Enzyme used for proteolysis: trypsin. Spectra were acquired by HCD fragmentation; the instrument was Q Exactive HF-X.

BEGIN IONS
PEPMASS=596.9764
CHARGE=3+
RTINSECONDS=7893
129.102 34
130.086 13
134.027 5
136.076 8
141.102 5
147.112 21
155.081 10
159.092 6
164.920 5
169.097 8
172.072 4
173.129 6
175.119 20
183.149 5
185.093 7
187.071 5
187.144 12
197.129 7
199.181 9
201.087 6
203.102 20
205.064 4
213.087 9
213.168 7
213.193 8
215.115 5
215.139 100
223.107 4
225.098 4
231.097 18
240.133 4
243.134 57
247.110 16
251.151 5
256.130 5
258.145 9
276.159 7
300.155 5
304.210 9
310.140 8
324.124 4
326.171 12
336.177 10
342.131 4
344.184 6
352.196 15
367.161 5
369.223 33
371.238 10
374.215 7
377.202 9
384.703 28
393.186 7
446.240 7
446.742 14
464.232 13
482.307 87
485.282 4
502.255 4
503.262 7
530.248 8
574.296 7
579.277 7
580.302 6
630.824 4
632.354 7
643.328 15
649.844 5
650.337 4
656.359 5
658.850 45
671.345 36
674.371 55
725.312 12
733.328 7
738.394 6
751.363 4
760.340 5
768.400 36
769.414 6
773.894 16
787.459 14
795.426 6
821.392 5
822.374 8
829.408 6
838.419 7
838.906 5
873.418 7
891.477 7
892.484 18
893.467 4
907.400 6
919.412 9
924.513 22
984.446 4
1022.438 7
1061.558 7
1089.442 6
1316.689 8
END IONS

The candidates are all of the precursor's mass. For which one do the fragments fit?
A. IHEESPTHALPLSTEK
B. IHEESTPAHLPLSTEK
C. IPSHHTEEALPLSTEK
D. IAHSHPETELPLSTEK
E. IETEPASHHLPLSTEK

Choice E (IETEPASHHLPLSTEK). How many b and y ions match? 8 for A, 9 for B, 7 for C, 9 for D and 14 for E.

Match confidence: 99%
Annotation: 147.11 = y1, 276.16 = y2, 377.20 = y3, 464.23 = y4, 674.37 = y6, 787.46 = y7, 924.51 = y8, 1061.56 = y9, 1316.69 = y12, 658.85 = y12^2+, 773.89 = y14^2+, 838.42 = y15^2+, 243.13 = b2, 344.18 = b3, 129.10 = y1-H2O, 130.09 = y1-NH3, 258.15 = y2-H2O, 656.36 = y6-H2O, 649.84 = y12-H2O^2+, 650.34 = y12-NH3^2+, 829.41 = y15-H2O^2+, 326.17 = b3-H2O, 984.45 = b9-H2O, 215.14 = a2, 256.13 = int PAS, 393.19 = int PASH, 530.25 = int PASHH, 643.33 = int PASHHL